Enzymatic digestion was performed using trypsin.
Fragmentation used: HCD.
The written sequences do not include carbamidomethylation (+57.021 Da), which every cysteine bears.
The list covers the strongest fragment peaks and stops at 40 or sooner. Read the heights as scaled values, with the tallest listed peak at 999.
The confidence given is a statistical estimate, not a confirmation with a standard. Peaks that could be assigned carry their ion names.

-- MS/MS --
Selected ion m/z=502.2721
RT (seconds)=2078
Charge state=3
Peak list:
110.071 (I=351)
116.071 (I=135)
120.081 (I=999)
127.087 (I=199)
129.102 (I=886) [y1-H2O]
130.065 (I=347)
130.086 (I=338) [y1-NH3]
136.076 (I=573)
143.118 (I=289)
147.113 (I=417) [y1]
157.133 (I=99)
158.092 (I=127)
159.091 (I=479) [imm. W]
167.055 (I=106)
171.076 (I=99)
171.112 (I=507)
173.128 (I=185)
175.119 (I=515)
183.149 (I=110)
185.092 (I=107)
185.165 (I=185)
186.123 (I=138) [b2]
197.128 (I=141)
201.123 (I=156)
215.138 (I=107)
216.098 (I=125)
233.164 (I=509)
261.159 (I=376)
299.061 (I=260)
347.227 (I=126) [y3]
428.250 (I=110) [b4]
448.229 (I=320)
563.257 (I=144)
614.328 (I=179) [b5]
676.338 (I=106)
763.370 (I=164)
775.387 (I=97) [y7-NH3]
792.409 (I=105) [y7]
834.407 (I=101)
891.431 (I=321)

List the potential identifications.
KGLEWVNTTESLK
Estimated confidence: 0.99

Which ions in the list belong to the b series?
b2, b4 and b5.

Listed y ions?
y1, y3 and y7.

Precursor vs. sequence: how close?
Referenced to the computed m/z of 502.2717, the error is +0.8 ppm.